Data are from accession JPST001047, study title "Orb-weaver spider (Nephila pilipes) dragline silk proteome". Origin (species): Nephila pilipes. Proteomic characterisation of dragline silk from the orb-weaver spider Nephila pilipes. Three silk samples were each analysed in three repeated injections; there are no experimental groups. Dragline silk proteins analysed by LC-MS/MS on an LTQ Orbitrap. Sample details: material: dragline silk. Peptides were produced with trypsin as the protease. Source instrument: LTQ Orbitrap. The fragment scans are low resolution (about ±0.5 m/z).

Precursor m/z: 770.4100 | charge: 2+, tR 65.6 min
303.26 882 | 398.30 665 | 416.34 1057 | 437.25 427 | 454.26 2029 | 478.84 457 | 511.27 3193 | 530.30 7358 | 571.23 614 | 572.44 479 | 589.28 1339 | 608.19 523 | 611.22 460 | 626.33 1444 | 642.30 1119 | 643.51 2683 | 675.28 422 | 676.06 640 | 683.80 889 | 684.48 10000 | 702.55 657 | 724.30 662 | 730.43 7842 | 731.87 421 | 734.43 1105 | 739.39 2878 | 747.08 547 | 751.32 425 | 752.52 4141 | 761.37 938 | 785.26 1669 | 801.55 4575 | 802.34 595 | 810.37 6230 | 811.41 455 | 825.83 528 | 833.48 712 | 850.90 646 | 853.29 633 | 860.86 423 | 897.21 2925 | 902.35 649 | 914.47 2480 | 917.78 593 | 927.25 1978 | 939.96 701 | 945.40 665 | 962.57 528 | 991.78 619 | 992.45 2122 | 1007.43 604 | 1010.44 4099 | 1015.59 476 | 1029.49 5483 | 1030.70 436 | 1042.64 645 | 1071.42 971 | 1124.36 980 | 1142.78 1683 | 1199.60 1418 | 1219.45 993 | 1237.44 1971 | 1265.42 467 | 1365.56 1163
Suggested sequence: GDPAGLDLASINIQR
Confidence in the match: confident
Modified residues: none | Elemental formula: C65H110N20O23 | Matched intensity: 70% | Backbone bonds with an ion: 12 of 14 | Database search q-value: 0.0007 | Organism: Nephila pilipes | Residues whose order the peaks leave open: G1-D2, P3-A4
Peak labels: 303.26 y2, 416.34 y3, 511.27 b6, 530.30 y4, 608.19 b7-H2O, 626.33 b7 or y5-NH3, 643.51 y5, 684.48 y13^2, 730.43 y6, 739.39 b8, 761.37 precursor-H2O^2, 801.55 y7, 810.37 b9, 811.41 b9 isotope, 897.21 b10, 914.47 y8, 992.45 b11-H2O, 1010.44 b11, 1029.49 y9, 1124.36 b12, 1142.78 y10, 1199.60 y11, 1219.45 b13-H2O, 1237.44 b13, 1365.56 b14